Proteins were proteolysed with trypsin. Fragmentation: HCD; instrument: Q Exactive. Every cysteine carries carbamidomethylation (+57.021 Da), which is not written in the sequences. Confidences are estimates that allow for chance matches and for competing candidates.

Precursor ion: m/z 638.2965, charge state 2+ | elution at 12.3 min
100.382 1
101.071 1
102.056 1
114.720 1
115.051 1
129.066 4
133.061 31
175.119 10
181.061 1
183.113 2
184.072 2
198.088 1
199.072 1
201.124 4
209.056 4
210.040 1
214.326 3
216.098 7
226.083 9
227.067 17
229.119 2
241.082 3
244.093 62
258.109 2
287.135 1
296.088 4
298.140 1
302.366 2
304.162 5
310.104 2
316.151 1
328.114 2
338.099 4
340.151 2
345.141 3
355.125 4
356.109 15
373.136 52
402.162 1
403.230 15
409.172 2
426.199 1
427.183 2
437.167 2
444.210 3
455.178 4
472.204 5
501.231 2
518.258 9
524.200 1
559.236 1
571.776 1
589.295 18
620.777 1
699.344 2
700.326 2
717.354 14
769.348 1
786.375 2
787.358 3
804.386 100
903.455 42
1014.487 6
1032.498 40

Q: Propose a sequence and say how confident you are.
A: DQEVSQADVER 99%

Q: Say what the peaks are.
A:
- immonium Q, 101.071
- immonium E, 102.056
- y(1), 175.119
- internal EV-CO, 201.124
- a(2), 216.098
- b(2)-H2O, 226.083
- b(2)-NH3, 227.067
- internal EV, 229.119
- b(2), 244.093
- internal QE, 258.109
- y(2)-NH3, 287.135
- internal EVS-H2O, 298.140
- y(2), 304.162
- internal EVS, 316.151
- a(3), 345.141
- b(3)-H2O, 355.125
- b(3)-NH3, 356.109
- b(3), 373.136
- internal SQAD, 402.162
- y(3), 403.230
- a(4), 444.210
- b(4)-NH3, 455.178
- b(4), 472.204
- y(4)-NH3, 501.231
- y(4), 518.258
- b(5), 559.236
- y(10)-H2O++, 571.776
- y(5), 589.295
- y(6)-H2O, 699.344
- y(6)-NH3, 700.326
- y(6), 717.354
- y(7)-H2O, 786.375
- y(7)-NH3, 787.358
- y(7), 804.386
- y(8), 903.455
- y(9)-H2O, 1014.487
- y(9), 1032.498

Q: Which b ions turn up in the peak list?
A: b2, b3, b4 and b5.

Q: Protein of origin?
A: Cell division protein FtsA (ftsA, A0AAN5P865), residues 101 to 111.